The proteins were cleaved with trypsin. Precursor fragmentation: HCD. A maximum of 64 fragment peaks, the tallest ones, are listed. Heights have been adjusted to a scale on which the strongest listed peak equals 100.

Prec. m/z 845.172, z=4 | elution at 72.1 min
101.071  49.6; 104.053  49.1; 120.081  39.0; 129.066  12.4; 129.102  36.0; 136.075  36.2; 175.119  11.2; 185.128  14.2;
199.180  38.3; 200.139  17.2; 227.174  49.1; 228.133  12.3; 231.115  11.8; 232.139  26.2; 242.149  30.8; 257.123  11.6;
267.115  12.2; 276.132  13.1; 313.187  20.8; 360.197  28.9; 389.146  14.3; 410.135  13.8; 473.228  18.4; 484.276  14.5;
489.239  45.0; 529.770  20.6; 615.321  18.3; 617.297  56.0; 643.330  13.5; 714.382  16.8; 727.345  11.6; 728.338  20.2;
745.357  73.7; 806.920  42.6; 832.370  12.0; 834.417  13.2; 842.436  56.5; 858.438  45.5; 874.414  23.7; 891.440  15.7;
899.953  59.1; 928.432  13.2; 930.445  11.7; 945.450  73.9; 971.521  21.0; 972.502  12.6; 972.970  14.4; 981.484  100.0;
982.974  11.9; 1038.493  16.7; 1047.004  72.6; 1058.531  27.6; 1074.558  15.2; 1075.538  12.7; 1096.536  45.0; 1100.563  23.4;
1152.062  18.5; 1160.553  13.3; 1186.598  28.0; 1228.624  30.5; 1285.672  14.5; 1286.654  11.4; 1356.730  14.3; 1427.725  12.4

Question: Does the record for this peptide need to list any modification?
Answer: No, nothing to report.

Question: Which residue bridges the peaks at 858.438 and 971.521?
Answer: With a residue mass of 113.084, leucine or isoleucine (L/I) matches the gap of 113.083.

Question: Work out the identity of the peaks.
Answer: {"175.119": "y1", "232.139": "y2", "360.197": "y3", "489.239": "y4", "617.297": "y5", "745.357": "y6", "858.438": "y7", "971.521": "y8", "1100.563": "y9", "1228.624": "y10", "1356.730": "y11", "714.382": "y12++", "806.920": "y14++", "842.436": "y15++", "899.953": "y16++", "981.484": "y17++", "1047.004": "y18++", "1096.536": "y19++", "227.174": "b2", "615.321": "b5", "874.414": "b7", "945.450": "b8", "1058.531": "b9", "1186.598": "b10", "1285.672": "b11", "727.345": "y6-H2O", "891.440": "y16-NH3++", "972.970": "y17-NH3++", "1038.493": "y18-NH3++", "1152.062": "y20-NH3++", "728.338": "b6-H2O", "928.432": "b8-NH3", "199.180": "a2", "129.066": "AG internal", "185.128": "AL internal", "200.139": "AK internal", "228.133": "QV internal", "231.115": "VM internal", "242.149": "LQ internal", "257.123": "QQ internal", "313.187": "QAL internal", "389.146": "MEQ internal", "410.135": "MYD internal", "484.276": "QELL internal", "101.071": "imm(Q)", "104.053": "imm(M)", "136.075": "imm(Y)"}

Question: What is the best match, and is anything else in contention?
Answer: LLMEQMQALQVMYDAGQAKQELLQQEQGR
How sure: confident